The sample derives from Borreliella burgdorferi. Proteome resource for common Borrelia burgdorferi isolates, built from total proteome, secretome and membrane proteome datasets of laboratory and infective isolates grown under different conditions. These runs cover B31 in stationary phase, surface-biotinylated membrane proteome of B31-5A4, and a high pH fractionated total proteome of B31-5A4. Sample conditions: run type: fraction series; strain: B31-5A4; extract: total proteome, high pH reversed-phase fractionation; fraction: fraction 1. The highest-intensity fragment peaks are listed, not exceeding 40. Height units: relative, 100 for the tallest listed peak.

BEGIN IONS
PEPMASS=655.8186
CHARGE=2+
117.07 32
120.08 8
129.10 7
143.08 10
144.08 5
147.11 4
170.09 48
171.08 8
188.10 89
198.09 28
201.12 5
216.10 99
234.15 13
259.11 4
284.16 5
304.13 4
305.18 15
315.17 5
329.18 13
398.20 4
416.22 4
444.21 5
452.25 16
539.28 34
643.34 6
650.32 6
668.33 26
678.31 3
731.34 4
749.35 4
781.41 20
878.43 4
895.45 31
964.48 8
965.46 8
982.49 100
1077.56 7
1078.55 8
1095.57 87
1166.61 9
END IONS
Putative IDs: none found